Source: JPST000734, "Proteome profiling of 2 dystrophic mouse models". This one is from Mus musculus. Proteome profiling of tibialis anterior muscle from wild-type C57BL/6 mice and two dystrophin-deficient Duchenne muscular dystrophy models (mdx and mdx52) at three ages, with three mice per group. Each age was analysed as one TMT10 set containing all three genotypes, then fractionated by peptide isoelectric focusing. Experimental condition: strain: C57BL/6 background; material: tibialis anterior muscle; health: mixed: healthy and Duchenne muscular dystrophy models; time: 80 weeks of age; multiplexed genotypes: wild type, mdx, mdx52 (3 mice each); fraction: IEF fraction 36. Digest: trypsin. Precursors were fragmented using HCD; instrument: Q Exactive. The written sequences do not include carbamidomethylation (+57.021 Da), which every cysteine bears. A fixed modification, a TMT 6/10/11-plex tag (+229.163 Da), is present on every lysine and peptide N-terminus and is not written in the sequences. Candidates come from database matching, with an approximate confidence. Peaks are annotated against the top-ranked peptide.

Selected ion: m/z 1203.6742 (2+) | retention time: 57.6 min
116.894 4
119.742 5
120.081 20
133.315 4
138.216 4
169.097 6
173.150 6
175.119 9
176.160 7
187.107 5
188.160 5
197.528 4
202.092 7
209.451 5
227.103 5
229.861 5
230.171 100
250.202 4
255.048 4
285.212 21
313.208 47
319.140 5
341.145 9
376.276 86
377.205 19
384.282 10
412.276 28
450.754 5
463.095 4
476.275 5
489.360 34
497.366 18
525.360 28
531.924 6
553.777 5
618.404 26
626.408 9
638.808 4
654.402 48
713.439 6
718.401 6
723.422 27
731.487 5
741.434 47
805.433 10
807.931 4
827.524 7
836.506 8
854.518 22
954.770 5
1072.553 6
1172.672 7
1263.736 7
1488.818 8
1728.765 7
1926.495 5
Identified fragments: 120.081 is Imm-F, 230.171 is tag ion, 319.140 is int. GFN, 341.145 is int. PEN, 376.276 is y1, 377.205 is b1, 412.276 is b2-CH4SO, 476.275 is b2, 489.360 is y2, 525.360 is b3-CH4SO, 618.404 is y3, 654.402 is b4-CH4SO, 718.401 is b4, 731.487 is y4, 741.434 is b5-CH4SO, 805.433 is b5, 827.524 is y5-H2O, 854.518 is b6-CH4SO, 1488.818 is y11
Assignment: M(+15.99)VLESLPENVGFNIEIK
ID confidence: firm
Alternative assignments: none close
Modified residues: oxidation on M1; Formula: C103[13C]8H182N22[15N]2O32S; Mass error: +2.4 ppm; Bonds covered: 9 of 16; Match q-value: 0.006; Protein's organism: Mus musculus; Observed mass: 2405.334 Da; Order taken from the database: L3-E4, P7-N13